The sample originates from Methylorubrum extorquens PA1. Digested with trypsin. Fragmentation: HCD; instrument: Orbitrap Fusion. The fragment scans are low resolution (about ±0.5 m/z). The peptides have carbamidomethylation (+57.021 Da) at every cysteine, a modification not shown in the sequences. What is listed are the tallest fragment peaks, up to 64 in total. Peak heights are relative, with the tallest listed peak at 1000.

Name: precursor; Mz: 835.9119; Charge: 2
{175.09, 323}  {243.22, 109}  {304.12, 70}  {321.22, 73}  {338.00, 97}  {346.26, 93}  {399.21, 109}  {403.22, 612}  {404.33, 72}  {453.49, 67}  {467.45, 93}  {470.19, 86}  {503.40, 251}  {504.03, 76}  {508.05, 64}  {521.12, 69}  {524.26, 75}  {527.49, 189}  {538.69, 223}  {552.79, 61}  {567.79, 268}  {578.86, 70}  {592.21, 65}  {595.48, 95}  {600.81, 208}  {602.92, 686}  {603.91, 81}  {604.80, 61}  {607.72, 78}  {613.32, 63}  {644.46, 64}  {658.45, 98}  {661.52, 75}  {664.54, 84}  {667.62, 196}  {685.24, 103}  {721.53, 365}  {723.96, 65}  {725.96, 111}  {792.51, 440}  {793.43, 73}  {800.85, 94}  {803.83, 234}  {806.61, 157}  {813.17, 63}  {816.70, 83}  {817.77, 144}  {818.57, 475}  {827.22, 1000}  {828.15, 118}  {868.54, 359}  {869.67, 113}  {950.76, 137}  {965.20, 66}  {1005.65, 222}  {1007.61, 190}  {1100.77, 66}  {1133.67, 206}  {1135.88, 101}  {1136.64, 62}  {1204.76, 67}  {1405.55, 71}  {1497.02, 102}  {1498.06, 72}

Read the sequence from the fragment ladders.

For the precursor at m/z 835.9119 in charge state 2+, the neutral mass is 1669.809 Da.

y series, read from the C-terminus, beginning at water plus a proton (19.018):
y1 175.09: +156.07 = R
y3 399.21: +224.12 = a mass that would fit H + S
y4 527.49: +128.28 = K/Q
y5 664.54: +137.05 = H
y6 721.53: +56.99 = G
y7 868.54: +147.01 = F
y8 1005.65: +137.11 = H
y? 1133.67: +128.02 = a mass that would fit K/Q, or A + G
y? 1204.76: +71.09 = A
Beyond the last y ion, up to the whole peptide (MH+): 466.06 = a gap of unknown composition

Beginning at a proton (1.007), read the b ions from the N-terminus:
b? 467.45: +466.44 = a gap of unknown composition
b? 595.48: +128.03 = a mass that would fit K/Q, or A + G
b? 950.76: +355.28 = a gap of unknown composition
b? 1007.61: +56.85 = G
b? 1497.02: +489.41 = a gap of unknown composition
Delta mass, final b ion to full peptide (MH+ minus water): 155.79 = R

From b 595.48, y 1133.67 and the neutral mass: 57.33 = G
From b 595.48, y 1005.65 and the neutral mass: 70.69 = A

Putting the steps together: [466.44 Da]AGAHFGH(K/Q)[224.12 Da]R. This is not a full sequence.

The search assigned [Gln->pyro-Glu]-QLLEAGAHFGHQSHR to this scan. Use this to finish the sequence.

[Gln->pyro-Glu]-QLLE weighs 466.243, for the gap of 466.44.
SH weighs 224.091, for the gap of 224.12.
The peptide's calculated mass is 1669.807 Da.

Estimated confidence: very strong, 99%
Interpreted peaks:
- 827.22: precursor-H2O 2+
- 602.92: y11 2+
- 721.53: y6
- 868.54: y7
- 175.09: y1
- 503.40: y8 2+
- 538.69: b5 or y9 2+
- 1005.65: y8
- 1133.67: y10
- 667.62: y12 2+
- 1007.61: b10
- 527.49: y4
- 950.76: b9
- 869.67: y7 iso1
- 399.21: y3
- 1497.02: b14
- 658.45: y12-H2O 2+
- 595.48: b6
- 467.45: b4
- 664.54: y5
- 321.22: b3-NH3
- 1498.06: b14 iso1
- 1204.76: y11
- 723.96: y13 2+